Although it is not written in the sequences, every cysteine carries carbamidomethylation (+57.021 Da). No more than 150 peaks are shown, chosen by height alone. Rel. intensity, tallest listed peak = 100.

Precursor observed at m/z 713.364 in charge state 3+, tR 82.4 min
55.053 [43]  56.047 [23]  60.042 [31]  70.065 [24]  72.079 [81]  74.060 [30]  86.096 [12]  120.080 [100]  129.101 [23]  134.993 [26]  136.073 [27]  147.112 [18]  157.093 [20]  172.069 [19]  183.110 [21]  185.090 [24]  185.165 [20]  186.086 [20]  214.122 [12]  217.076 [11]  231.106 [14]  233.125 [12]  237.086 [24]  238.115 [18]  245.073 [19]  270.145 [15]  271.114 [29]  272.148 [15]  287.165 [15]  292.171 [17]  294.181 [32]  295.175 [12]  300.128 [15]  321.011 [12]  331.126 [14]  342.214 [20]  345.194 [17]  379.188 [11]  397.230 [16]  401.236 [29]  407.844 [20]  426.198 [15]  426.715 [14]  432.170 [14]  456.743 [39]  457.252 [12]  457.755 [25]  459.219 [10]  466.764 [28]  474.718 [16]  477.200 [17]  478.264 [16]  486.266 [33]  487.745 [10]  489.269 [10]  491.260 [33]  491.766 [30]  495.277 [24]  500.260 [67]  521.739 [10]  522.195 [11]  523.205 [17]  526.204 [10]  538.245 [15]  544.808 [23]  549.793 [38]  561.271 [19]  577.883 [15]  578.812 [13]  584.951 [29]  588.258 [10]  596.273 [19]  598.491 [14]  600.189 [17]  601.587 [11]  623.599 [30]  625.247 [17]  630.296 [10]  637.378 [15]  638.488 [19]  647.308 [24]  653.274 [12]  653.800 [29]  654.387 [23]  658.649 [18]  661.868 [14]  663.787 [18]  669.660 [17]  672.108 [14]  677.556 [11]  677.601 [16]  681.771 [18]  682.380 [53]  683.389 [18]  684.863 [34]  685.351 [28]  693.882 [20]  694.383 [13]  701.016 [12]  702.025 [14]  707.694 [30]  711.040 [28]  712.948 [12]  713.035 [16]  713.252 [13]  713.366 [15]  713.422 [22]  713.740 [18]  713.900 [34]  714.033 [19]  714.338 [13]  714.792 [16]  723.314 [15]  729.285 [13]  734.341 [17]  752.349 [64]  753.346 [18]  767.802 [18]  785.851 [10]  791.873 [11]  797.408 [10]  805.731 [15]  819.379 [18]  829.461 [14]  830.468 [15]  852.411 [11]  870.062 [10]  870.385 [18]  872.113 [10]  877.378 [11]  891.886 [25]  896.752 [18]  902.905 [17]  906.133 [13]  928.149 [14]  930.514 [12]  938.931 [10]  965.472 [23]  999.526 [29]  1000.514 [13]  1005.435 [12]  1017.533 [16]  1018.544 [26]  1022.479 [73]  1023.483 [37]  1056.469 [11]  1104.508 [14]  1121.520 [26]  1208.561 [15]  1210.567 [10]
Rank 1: RVETPVFTSVGNVVN[Deamidated]DEFK (very likely, 95%)
Modifications: deamidation on N15 | Calculated monoisotopic mass: 2137.0691 Da | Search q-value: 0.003 | Protein match: ABC transporter (HFX_1477, I3R4M5) | Protein positions: 303-321 | Precursor neutral mass: 2137.070 Da
Fragment assignments: {"70.065": "imm. P", "72.079": "imm. V", "74.060": "y1++", "120.080": "b2-NH3++", "129.101": "y1-H2O", "147.112": "y1", "294.181": "y2", "456.743": "b8-H2O++", "474.718": "y8-NH3++", "486.266": "b4", "500.260": "b9-H2O++", "538.245": "y4", "549.793": "b10-H2O++", "561.271": "y10++", "578.812": "b11-NH3++", "596.273": "y11-NH3++", "653.274": "y5", "654.387": "a6", "682.380": "b6", "683.389": "b6 M+1", "684.863": "b13-H2O++", "685.351": "b13-NH3++", "693.882": "b13++", "694.383": "b13++ M+1", "707.694": "precursor-NH3+++", "713.366": "precursor+++", "734.341": "y6-H2O", "752.349": "y6", "753.346": "y6 M+1", "829.461": "b7", "930.514": "b8", "965.472": "y8", "999.526": "b9-H2O", "1000.514": "b9-NH3", "1005.435": "y9-NH3", "1017.533": "b9", "1022.479": "y9", "1023.483": "y9 M+1", "1104.508": "y10-NH3", "1208.561": "y11"}

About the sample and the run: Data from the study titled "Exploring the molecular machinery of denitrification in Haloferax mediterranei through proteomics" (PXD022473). Source organism: Haloferax mediterranei ATCC 33500. Protease: trypsin. Peptides were fragmented with CID.